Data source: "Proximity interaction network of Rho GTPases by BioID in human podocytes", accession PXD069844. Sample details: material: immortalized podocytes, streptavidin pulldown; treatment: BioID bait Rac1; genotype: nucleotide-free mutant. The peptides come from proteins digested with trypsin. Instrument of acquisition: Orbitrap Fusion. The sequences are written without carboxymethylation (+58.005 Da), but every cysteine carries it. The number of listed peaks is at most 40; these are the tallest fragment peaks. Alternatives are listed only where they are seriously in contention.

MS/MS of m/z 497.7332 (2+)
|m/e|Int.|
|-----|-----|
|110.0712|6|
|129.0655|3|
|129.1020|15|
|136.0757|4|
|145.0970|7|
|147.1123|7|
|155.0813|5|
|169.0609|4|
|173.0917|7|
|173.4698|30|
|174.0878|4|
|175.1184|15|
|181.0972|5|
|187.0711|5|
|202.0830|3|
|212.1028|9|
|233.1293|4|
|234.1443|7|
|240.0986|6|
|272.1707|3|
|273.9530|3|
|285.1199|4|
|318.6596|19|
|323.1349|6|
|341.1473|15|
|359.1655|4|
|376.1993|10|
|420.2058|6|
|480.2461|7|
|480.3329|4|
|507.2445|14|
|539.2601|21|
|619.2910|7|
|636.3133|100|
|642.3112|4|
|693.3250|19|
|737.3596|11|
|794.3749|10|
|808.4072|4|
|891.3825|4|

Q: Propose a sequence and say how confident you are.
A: {"EGATPYNSR": 0.99}

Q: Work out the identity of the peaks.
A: 175.1184 y1+; 376.1993 y3+; 539.2601 y4+; 636.3133 y5+; 318.6596 y5++; 737.3596 y6+; 808.4072 y7+; 187.0711 b2+; 359.1655 y3-NH3+; 619.2910 y5-NH3+; 169.0609 b2-H2O+; 240.0986 b3-H2O+; 341.1473 b4-H2O+; 129.0655 int(GA); 145.0970 int(AT-CO); 155.0813 int(AT-H2O); 173.0917 int(AT); 174.0878 int(NS-CO); 202.0830 int(NS); 136.0757 imm. Y

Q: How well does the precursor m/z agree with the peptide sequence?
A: Calc. m/z 497.7331, error +0.3 ppm.

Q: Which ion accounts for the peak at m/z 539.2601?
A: The m/z 539.2601 peak is y4+, meaning the last 4 residues (YNSR), charge 1+.

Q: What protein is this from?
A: Sodium- and chloride-dependent taurine transporter (SLC6A6, P31641), residues 593 to 601.

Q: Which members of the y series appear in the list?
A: y1, y3, y4, y5, y6 and y7.